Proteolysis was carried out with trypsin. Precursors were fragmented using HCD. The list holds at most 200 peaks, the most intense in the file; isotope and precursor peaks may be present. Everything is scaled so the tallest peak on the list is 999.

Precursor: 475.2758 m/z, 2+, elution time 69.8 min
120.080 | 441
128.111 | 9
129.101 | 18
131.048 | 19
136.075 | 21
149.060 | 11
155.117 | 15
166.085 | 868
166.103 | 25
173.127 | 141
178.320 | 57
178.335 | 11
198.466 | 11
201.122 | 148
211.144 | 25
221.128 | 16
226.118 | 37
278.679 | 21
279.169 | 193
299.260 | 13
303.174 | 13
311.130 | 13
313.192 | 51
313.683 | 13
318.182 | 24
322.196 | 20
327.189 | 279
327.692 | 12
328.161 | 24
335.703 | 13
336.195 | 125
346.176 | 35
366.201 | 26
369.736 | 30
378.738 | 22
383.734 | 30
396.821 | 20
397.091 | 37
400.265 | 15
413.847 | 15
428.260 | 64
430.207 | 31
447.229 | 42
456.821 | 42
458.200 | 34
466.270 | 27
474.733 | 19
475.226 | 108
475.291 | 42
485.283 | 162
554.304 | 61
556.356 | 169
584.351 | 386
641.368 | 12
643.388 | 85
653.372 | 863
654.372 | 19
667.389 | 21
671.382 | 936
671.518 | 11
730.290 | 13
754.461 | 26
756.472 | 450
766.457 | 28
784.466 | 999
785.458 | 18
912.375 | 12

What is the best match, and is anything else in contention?
RTGLGVSLF - 99%

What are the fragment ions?
immonium F = 120.080, y(1) = 166.085, internal-SL-CO = 173.127, internal-SL = 201.122, y(2) = 279.169, b(7)-H2O 2+ = 327.189, b(7)-H2O 2+ isotope = 327.692, b(7) 2+ = 336.195, y(3) = 366.201, b(8)-H2O 2+ = 383.734, a(4) = 400.265, b(4) = 428.260, prec-H2O 2+ = 466.270, b(5) = 485.283, a(6) = 556.356, b(6) = 584.351, a(7) = 643.388, b(7)-H2O = 653.372, b(7)-H2O isotope = 654.372, b(7) = 671.382, a(8) = 756.472, b(8)-H2O = 766.457, b(8) = 784.466

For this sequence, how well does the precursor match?
Error -2.3 ppm vs. calculated m/z 475.2769.

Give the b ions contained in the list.
b4, b5, b6, b7 and b8.

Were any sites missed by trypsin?
1 left uncut: after R1.